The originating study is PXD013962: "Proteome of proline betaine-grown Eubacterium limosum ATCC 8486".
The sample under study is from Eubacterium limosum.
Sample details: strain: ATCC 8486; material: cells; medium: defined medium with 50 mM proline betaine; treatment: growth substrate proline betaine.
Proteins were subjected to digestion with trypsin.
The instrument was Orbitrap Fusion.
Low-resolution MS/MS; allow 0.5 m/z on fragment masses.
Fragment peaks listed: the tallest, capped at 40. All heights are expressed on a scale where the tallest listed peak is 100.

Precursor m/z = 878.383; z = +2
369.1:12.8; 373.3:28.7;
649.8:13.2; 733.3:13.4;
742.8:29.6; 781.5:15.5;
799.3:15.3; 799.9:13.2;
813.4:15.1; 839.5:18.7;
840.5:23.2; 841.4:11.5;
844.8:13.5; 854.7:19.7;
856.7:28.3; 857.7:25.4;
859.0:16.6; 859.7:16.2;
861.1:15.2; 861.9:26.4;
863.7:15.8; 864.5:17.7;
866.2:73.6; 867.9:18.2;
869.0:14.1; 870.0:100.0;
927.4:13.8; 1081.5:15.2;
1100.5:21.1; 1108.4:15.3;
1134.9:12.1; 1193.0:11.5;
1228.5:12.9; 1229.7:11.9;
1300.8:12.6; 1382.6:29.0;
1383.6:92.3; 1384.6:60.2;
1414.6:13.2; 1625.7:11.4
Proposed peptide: SALANAENN[Deamidated]HNMDPEK [0.55] / SALANAEN[Deamidated]NHNMDPEK [0.15] / SALAN[Deamidated]AENNHNMDPEK [0.15] / anything else [0.15]
The fragments leave the site open.
Peak labels, taking the likeliest candidate:
369.1:12.8 = n/a; 373.3:28.7 = y3;
649.8:13.2 = n/a; 733.3:13.4 = y6;
742.8:29.6 = y13^2; 781.5:15.5 = n/a;
799.3:15.3 = y14^2; 799.9:13.2 = n/a;
813.4:15.1 = n/a; 839.5:18.7 = n/a;
840.5:23.2 = n/a; 841.4:11.5 = n/a;
844.8:13.5 = n/a; 854.7:19.7 = n/a;
856.7:28.3 = n/a; 857.7:25.4 = n/a;
859.0:16.6 = n/a; 859.7:16.2 = n/a;
861.1:15.2 = n/a; 861.9:26.4 = n/a;
863.7:15.8 = n/a; 864.5:17.7 = n/a;
866.2:73.6 = n/a; 867.9:18.2 = n/a;
869.0:14.1 = n/a; 870.0:100.0 = n/a;
927.4:13.8 = n/a; 1081.5:15.2 = n/a;
1100.5:21.1 = n/a; 1108.4:15.3 = n/a;
1134.9:12.1 = n/a; 1193.0:11.5 = n/a;
1228.5:12.9 = y10; 1229.7:11.9 = y10+i;
1300.8:12.6 = n/a; 1382.6:29.0 = n/a;
1383.6:92.3 = b13; 1384.6:60.2 = b13+i;
1414.6:13.2 = n/a; 1625.7:11.4 = n/a